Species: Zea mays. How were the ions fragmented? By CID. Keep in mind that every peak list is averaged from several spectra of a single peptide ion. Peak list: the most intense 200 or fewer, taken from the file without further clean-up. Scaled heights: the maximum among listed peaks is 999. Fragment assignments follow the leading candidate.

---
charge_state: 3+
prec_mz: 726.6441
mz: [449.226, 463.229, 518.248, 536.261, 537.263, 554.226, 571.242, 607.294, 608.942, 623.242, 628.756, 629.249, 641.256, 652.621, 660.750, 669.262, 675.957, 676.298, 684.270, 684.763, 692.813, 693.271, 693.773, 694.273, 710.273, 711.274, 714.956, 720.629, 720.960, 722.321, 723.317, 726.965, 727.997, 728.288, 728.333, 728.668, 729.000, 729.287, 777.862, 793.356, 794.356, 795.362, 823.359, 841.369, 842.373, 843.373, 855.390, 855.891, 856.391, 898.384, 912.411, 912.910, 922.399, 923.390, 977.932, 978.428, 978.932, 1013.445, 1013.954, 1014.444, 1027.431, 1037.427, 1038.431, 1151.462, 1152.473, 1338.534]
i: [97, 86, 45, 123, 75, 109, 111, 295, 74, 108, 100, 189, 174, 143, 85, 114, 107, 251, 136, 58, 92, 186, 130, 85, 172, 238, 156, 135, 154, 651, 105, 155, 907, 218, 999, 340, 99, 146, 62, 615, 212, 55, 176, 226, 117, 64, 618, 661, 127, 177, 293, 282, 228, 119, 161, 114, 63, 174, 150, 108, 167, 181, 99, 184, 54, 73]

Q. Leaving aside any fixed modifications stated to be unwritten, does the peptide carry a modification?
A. No, none to report.

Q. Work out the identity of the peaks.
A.
449.23: y4
536.26: y5
607.29: y6
722.32: y7
793.36: y8
922.40: y9
1037.43: y10
1151.46: y11
669.26: y13++
554.23: b6
641.26: b7
728.29: b8
841.37: b9
898.38: b10
1027.43: b11
571.24: b12++
628.76: b13++
693.27: b14++
518.25: y5-H2O
660.75: y13-NH3++
623.24: b7-H2O
710.27: b8-H2O
823.36: b9-H2O
684.27: b14-H2O++
684.76: b14-NH3++
720.63: precursor-H2O+++
537.26: y5 13C
693.77: b14++ 13C
694.27: b14++ 13C2
720.96: precursor-H2O+++ 13C
723.32: y7 13C
794.36: y8 13C
795.36: y8 13C2
842.37: b9 13C
843.37: b9 13C2
923.39: y9 13C
1038.43: y10 13C
1152.47: y11 13C

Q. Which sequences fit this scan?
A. GSHNSASSIGENDEADASSQSK, very strong, 99%

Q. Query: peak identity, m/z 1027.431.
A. You are looking at b11 at m/z 1027.431, which corresponds to the first 11 residues (GSHNSASSIGE), charge 1+.